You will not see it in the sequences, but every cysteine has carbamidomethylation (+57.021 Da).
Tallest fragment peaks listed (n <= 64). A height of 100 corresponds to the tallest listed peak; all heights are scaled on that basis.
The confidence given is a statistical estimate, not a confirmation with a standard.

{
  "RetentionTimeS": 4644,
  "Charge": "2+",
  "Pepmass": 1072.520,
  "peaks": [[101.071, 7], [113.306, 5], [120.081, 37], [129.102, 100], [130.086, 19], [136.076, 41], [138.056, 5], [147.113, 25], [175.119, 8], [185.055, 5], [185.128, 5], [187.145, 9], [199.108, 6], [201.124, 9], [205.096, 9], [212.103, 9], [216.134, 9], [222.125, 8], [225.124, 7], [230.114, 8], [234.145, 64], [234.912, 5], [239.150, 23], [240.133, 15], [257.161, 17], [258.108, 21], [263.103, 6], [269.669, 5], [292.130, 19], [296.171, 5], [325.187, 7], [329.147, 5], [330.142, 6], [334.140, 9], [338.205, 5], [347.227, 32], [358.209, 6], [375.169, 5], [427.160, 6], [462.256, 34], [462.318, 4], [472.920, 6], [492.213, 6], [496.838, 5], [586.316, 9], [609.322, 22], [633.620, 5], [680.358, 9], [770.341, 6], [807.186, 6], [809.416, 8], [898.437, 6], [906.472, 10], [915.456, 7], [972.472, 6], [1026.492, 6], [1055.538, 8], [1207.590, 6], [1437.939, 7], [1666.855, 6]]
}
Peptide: KQTIDNSQGAYQEAFDISK with an M+1 precursor (probable, 90%)
Modifications: none
Formula: C92H143N25O34
Calculated monoisotopic mass: 2142.0229 Da
Identified fragments: 147.11 (y1); 234.15 (y2); 347.23 (y3); 462.26 (y4); 609.32 (y5); 680.36 (y6); 809.42 (y7); 257.16 (b2); 358.21 (b3); 586.32 (b5); 915.46 (b8); 972.47 (b9); 129.10 (y1-H2O); 130.09 (y1-NH3); 216.13 (y2-H2O); 239.15 (b2-H2O); 240.13 (b2-NH3); 898.44 (b8-NH3); 1026.49 (b10-NH3); 201.12 (internal-IS); 212.10 (internal-QT-H2O); 230.11 (internal-QT); 258.11 (internal-QE); 263.10 (internal-FD); 292.13 (internal-YQ); 329.15 (internal-QEA); 330.14 (internal-NSQ); 334.14 (internal-AFD); 101.07 (Imm-Q); 120.08 (Imm-F); 136.08 (Imm-Y)

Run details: The sample originates from Homo sapiens. The sample: strain: HUVEC (primary human umbilical vein endothelial cells); material: endothelial cells; treatment: interleukin 1-beta; extract: cytoplasmic fraction; method: Q Exactive, data-dependent acquisition, label-free. Protein digestion was performed with trypsin. The method of fragmentation was HCD.